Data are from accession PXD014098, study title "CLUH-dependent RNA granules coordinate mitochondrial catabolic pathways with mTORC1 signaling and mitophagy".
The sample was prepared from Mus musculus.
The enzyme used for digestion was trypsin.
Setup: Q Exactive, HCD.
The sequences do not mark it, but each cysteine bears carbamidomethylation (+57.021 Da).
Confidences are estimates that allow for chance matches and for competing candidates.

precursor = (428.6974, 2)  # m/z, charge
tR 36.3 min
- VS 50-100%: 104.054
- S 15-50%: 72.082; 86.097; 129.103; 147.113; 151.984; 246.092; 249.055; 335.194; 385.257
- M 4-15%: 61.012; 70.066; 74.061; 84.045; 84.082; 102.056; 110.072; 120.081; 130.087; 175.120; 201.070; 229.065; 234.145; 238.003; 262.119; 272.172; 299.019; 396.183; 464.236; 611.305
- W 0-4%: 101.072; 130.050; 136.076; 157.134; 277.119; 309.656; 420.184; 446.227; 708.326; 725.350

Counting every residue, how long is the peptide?
7 residues.

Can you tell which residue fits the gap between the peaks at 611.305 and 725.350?
For a gap of 114.045, the match is asparagine (N), with residue mass 114.043.

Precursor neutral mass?
That works out to 855.380 Da: (m/z − 1.00728) × 2.

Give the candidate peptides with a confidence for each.
1. MNFETSK (0.99)

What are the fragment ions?
104.054 is imm(M) | 335.194 is y3 | 147.113 is y1 | 129.103 is y1-H2O | 246.092 is b2 | 84.082 is imm(K-NH3) | 611.305 is y5 | 120.081 is imm(F) | 234.145 is y2 | 229.065 is b2-NH3 | 130.087 is y1-NH3 | 464.236 is y4 | 262.119 is int. NF | 84.045 is imm(E-H2O) | 74.061 is imm(T) | 102.056 is imm(E) | 277.119 is int. FE | 446.227 is y4-H2O | 725.350 is y6 | 708.326 is y6-NH3 | 420.184 is p-NH3^2+